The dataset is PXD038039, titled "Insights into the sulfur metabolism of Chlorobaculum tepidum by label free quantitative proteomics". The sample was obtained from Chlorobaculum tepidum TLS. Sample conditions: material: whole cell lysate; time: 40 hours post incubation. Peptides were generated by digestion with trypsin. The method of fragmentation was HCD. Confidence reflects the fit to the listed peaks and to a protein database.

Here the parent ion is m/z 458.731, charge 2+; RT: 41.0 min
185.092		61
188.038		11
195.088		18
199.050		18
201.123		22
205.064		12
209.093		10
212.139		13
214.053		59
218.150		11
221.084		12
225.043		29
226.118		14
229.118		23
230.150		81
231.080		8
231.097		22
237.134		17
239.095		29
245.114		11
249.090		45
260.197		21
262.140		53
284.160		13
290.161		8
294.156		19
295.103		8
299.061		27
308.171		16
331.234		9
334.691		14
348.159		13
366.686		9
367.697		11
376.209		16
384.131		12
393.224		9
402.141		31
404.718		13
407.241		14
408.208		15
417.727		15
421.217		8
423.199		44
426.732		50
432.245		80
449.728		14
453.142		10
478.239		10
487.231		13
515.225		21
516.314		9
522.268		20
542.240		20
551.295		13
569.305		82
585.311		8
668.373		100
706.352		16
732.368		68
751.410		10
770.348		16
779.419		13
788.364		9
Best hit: TM[+15.9949]VHGIDK
Confidence in the match: confident
Chemical formula: C38H65N11O13S
Theoretical neutral mass: 915.4484 Da
Share of listed intensity explained: 50%
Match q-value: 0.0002
Measured neutral mass: 915.447 Da
Termini: one end was not made by the enzyme
Residues the ladder does not order: none
Fragment assignments: b2-CH4SO = 185.092, b2-H2O = 231.080, y2-NH3 = 245.114, b2 = 249.090, y2 = 262.140, b3-CH4SO = 284.160, int(VHG) = 294.156, int(HGI) = 308.171, y6 2+ = 334.691, b3 = 348.159, y7-CH4SO 2+ = 376.209, int(VHGI) = 407.241, y7 2+ = 408.208, b4-CH4SO = 421.217, int(HGID) = 423.199, precursor-CH4SO 2+ = 426.732, y4 = 432.245, precursor-H2O 2+ = 449.728, b5-CH4SO = 478.239, b5 = 542.240, y5-H2O = 551.295, y5 = 569.305, y6 = 668.373, b7-CH4SO = 706.352, y7-CH4SO = 751.410, b7 = 770.348